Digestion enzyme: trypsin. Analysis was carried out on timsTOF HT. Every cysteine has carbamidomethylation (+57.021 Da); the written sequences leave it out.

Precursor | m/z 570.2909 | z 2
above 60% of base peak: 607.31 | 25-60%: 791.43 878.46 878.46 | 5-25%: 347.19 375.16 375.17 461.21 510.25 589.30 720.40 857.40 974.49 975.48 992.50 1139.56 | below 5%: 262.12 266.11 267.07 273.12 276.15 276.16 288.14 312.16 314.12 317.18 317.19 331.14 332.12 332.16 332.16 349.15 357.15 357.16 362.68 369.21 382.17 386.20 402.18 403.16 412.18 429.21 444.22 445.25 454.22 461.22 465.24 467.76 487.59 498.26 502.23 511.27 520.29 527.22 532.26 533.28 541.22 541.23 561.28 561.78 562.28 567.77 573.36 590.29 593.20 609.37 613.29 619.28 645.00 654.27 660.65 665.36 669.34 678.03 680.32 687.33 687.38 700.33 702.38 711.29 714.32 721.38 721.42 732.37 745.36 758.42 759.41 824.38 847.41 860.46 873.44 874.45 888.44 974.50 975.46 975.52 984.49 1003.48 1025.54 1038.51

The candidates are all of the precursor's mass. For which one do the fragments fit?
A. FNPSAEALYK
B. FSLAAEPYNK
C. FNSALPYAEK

Choose C, FNSALPYAEK.

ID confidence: high, 99%
Labelled peaks:
y5	607.31
y8	878.46
y7	791.43
y6	720.40
y9	992.50
y3	347.19
y4	510.25
PYAE internal	461.21
y9-NH3	975.48
y5-H2O	589.30
b4-NH3	403.16
y9-H2O	974.50
b3-H2O	331.14
y8-H2O	860.46
b4-H2O	402.18
y6-H2O	702.38
prec-NH3++ 13C	562.28
NSAL internal	386.20
prec-NH3++	561.78
b9-H2O	975.46
PYA internal	332.16
b3	349.15
prec-H2O++	561.28
y2	276.16
y5-NH3	590.29
b5	533.28
b8-NH3	847.41
b6-NH3	613.29
SALP internal	369.21
b3-NH3	332.12
b2	262.12